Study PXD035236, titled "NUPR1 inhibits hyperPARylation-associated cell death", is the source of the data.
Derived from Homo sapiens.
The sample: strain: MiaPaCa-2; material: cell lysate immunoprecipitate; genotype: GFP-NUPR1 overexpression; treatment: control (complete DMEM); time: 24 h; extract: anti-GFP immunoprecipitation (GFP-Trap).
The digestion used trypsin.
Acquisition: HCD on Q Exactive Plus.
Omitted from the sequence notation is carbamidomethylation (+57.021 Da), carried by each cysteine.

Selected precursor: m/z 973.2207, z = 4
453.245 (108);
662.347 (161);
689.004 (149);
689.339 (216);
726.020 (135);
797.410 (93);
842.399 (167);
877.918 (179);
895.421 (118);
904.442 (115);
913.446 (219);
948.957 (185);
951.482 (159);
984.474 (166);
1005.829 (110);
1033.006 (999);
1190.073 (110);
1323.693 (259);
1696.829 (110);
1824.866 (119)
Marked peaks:
y12	1323.693
y12++	662.347
y15++ +ACE	842.399
y16++ +A	877.918
y17++ +A	913.446
y18++ +A	948.957
y19++ +A	984.474
y20++ +P	1033.006
y20+++	689.004
y29+++	1005.829
b17	1696.829
b18 +Q	1824.866
PAAAAA internal	453.245
y20+++ 13C	689.339
Putative peptide: GSSPQNTTTPKPSVEGQQPAAAAACEPVDHAQSESILK via the M+1 peak
Match confidence: 55%
Measured neutral mass: 3888.854 Da (M+1 peak)